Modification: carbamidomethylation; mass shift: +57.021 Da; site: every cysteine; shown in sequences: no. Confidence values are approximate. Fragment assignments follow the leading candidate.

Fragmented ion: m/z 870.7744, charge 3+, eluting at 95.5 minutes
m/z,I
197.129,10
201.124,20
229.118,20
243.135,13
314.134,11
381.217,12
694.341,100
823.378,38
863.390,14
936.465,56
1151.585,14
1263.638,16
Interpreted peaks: 201.124: a2; 229.118: b2; 243.135: internal-EL; 314.134: internal-EPS; 381.217: y3; 694.341: y6; 823.378: y7; 863.390: b7; 936.465: y8; 1263.638: y11
Peptide: EVMFLNELEEILDVIEPSEFSK (90%)
Modified residues: none | Chemical formula: C118H184N24O40S | Calculated mass: 2609.2822 Da | Error: +7.3 ppm | Intensity explained: 93% | Bonds covered: 7 of 21 | Precursor neutral mass: 2609.301 Da

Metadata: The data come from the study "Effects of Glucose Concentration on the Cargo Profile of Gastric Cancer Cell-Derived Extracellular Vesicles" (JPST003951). Taxonomy: Mus musculus. Sample conditions: strain: GAN-KP gastric cancer cells; material: extracellular vesicles from conditioned medium. Digestion was done with trypsin. Source instrument: Q Exactive.